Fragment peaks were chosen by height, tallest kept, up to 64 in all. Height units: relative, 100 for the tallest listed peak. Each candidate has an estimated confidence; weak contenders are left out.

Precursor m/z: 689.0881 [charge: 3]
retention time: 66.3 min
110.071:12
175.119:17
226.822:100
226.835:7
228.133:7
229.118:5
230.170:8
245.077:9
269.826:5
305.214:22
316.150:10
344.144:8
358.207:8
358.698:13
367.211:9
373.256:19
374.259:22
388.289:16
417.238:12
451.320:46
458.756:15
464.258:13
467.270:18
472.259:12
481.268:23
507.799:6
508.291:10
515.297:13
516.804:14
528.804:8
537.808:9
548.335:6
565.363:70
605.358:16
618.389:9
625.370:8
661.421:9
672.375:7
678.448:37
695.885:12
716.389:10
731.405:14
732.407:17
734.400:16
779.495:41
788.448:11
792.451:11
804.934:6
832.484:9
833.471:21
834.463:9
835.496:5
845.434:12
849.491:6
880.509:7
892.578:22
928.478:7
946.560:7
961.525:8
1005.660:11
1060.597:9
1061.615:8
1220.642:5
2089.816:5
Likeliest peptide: VQGK(tmtpro)DEVILTLNK(tmtpro) (confident, 99%)
PTMs: a TMTpro tag on K4 and a TMTpro tag on K13 | Error: -0.7 ppm | Share of listed intensity explained: 40% | Backbone bonds with an ion: 9 of 12 | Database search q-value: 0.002 | Neutral mass: 2064.242 Da | Stretches of unproven order: V1-Q2, G3-D5
Interpreted peaks: 228.133 -> b2, 305.214 -> intact tag, 344.144 -> internal DEV, 451.320 -> y1, 472.259 -> b6-18^2, 481.268 -> b6^2, 548.335 -> y2-17, 565.363 -> y2, 605.358 -> internal GK(tmtpro)D, 618.389 -> internal QGK(tmtpro), 661.421 -> y3-17, 678.448 -> y3, 734.400 -> internal GK(tmtpro)DE, 779.495 -> y4, 832.484 -> b5, 892.578 -> y5, 961.525 -> b6, 1005.660 -> y6, 1060.597 -> b7

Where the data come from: The protease used was trypsin. The instrument in this experiment was Orbitrap Fusion Lumos.